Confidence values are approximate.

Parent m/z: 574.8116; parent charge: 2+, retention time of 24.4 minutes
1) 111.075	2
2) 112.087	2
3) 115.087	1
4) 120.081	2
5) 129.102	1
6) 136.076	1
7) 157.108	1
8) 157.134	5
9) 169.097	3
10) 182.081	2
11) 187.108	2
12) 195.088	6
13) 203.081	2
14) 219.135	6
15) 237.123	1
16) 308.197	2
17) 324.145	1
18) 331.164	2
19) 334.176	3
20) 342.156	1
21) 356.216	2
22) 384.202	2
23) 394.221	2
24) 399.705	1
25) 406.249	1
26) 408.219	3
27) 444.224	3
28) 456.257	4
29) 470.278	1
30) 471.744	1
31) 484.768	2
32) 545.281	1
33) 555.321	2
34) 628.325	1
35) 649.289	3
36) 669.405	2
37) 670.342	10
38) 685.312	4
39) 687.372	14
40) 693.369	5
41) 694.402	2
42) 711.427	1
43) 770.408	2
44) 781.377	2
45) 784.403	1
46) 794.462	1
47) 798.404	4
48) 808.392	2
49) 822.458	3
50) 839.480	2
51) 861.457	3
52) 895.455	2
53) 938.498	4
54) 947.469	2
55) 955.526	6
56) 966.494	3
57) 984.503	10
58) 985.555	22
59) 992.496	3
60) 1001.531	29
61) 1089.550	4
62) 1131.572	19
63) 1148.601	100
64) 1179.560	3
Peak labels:
112.087 → immonium R-NH3
136.076 → immonium Y
157.134 → a2
182.081 → y1
356.216 → b6++
456.257 → b4
555.321 → b5
693.369 → y5
694.402 → b6-NH3
711.427 → b6
808.392 → y6
822.458 → b7-NH3
839.480 → b7
947.469 → y7-NH3
Top candidate: ALRDVRQQY
Chance of being right: 90%
Modifications: none; Theoretical neutral mass: 1147.6098 Da; Error: -1.0 ppm; Share of listed intensity explained: 10%; Backbone bonds with an ion: 6 of 8; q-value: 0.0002; Source protein: Vimentin (VIM, P08670); Protein positions: 268-276; Order taken from the database: A1-R3

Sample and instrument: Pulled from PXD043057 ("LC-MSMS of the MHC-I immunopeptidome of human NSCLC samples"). Sample organism: Homo sapiens. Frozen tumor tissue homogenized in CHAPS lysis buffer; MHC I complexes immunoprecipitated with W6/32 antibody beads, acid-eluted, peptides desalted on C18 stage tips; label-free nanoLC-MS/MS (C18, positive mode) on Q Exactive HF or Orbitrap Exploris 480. Conditions of this sample: material: lung tumor tissue; clinical group: non-small cell lung carcinoma; extract: MHC class I immunoprecipitation (W6/32), eluted peptides. Peptides analyzed as is, no protease digest.